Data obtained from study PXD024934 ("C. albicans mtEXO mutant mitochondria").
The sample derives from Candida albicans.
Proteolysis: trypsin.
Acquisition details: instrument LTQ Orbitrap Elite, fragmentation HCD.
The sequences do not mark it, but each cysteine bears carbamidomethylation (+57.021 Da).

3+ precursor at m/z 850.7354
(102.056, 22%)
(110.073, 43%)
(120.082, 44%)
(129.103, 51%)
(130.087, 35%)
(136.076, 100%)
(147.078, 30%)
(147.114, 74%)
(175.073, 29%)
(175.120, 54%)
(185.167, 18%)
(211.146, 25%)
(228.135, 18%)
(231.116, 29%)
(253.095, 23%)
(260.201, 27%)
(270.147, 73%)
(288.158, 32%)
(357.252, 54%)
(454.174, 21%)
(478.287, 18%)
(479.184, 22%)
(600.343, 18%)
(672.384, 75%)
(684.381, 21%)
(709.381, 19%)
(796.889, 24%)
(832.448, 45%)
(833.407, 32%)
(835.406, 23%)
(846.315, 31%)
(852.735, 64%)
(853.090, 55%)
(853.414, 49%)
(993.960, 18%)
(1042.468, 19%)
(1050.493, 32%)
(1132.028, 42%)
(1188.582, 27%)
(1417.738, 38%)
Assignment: SSIYNDSNHDPTTFENKNEPIK
Match probability: 0.90
Modifications: none
Calculated monoisotopic mass: 2549.1670 Da
Precursor mass error: +6.8 ppm
Explained intensity: 60%
Protein match: Triglyceride lipase (CAALFM_C103430WA, Q5AI09)
Protein positions: 135-156
Taxon: Candida albicans
Peak identities: 102.056 is immonium E, 110.073 is immonium H, 120.082 is immonium F, 129.103 is y1-H2O, 130.087 is y1-NH3, 136.076 is immonium Y, 147.078 is a2, 147.114 is y1, 175.073 is b2, 211.146 is internal PI, 253.095 is internal HD, 260.201 is y2, 270.147 is b3-H2O, 288.158 is b3, 357.252 is y3, 454.174 is internal DSNH, 600.343 is y5, 709.381 is y12++, 835.406 is y14++, 1050.493 is y18++, 1132.028 is y19++, 1188.582 is y20++, 1417.738 is y12